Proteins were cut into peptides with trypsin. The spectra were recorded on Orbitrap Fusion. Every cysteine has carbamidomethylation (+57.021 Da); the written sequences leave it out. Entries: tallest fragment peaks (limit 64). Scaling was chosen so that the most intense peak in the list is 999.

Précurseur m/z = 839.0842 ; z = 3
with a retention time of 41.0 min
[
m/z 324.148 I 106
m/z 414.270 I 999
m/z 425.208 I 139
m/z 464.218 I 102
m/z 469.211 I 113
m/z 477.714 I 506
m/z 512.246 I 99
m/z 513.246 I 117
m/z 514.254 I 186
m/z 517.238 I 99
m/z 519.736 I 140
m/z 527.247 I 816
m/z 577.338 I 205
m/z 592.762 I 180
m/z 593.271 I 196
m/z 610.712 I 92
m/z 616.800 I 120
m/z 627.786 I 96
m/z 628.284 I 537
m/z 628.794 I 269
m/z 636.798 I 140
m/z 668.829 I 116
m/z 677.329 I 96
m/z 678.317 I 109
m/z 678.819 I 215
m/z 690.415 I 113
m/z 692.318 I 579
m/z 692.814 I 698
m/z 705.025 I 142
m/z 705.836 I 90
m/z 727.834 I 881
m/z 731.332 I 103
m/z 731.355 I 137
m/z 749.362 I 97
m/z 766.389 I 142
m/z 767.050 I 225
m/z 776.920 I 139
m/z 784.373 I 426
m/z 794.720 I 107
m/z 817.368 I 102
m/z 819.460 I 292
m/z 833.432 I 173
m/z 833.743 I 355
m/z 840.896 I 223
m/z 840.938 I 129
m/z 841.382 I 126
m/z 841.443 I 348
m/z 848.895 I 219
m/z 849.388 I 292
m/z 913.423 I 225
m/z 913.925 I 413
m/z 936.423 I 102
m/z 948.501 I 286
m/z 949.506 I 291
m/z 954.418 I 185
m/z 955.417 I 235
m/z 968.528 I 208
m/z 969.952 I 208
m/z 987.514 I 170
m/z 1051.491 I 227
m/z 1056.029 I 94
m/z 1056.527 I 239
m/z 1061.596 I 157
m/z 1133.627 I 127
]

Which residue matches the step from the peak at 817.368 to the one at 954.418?
Peak-to-peak difference 137.050; matches histidine (H), residue mass 137.059.

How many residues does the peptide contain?
A total of 22 residues.

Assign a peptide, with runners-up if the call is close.
AFWHSTSHVMAQALEELYPGIK (99%)

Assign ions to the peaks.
{"414.270": "y4", "477.714": "b8²⁺", "527.247": "b9²⁺", "577.338": "y5", "592.762": "b10²⁺", "628.284": "b11²⁺", "690.415": "y6", "692.318": "b12²⁺", "692.814": "b12²⁺ isotope", "727.834": "b13²⁺", "784.373": "b14²⁺", "817.368": "b7", "819.460": "y7", "840.938": "y15-H2O²⁺", "848.895": "b15²⁺", "913.423": "b16²⁺", "913.925": "b16²⁺ isotope", "948.501": "y8", "949.506": "y8 isotope", "954.418": "b8", "969.952": "b17²⁺", "1051.491": "b18²⁺", "1056.029": "y19²⁺", "1061.596": "y9"}

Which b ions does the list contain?
b7, b8, b9, b10, b11, b12, b13, b14, b15, b16, b17 and b18.